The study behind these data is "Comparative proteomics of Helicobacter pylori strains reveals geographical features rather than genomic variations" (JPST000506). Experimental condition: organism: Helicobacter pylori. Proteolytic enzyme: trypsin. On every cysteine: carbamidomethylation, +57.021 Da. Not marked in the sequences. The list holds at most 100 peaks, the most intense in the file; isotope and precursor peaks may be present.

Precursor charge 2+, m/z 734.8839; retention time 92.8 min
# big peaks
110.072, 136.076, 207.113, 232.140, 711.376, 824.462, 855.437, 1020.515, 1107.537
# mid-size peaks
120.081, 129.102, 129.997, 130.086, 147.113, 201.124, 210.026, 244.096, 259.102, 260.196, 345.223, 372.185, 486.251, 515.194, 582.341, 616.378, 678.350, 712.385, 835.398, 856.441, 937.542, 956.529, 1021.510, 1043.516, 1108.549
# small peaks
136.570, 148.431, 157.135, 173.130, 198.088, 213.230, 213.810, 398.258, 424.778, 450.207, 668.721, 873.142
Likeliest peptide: LSGNCLIENAHIK
Match confidence: almost certain
Formula: C62H105N19O20S | Monoisotopic mass: 1467.7504 Da | Error: +1.9 ppm | Intensity explained: 40% | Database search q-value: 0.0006 | Neutral mass: 1467.753 Da | Order not fixed by the main ion series: G3-N4, N9-H11
Interpreted peaks:
ion	m/z
imm(H)	110.072
y1-H2O	129.102
y1-NH3	130.086
y1	147.113
a2	173.130
b2	201.124
int SGN	259.102
y2	260.196
b4	372.185
b5-NH3	515.194
y5	582.341
y12 2+	678.350
y6	711.376
y6 isotope	712.385
y7	824.462
y8	937.542